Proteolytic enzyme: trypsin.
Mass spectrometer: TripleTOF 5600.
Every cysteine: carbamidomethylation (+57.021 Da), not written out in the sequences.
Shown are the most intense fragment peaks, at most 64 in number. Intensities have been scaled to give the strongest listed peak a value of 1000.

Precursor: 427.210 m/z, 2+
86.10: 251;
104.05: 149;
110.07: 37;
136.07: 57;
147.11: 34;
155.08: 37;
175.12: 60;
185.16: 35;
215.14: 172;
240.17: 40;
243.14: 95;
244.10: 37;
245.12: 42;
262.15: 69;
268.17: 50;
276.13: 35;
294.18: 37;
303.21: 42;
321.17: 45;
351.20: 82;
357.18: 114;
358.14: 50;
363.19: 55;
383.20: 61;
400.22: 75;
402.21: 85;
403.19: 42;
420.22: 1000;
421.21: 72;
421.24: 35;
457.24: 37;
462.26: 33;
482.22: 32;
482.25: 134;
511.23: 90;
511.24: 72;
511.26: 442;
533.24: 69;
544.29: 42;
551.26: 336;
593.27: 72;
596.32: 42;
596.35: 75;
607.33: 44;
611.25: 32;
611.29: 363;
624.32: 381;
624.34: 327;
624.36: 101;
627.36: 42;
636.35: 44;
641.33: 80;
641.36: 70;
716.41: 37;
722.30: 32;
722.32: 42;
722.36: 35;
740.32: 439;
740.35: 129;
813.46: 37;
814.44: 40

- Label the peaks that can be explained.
  86.10: imm(L/I) | 104.05: imm(M) | 147.11: y1 | 215.14: a2 | 243.14: b2 | 294.18: y2 | 351.20: y3 | 482.25: y4 | 593.27: y5-H2O | 611.29: y5 | 722.32: y6-H2O | 740.32: y6

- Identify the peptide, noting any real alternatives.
  LEEMGFK
Reliability: confident, 99%

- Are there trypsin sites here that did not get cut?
  It has none.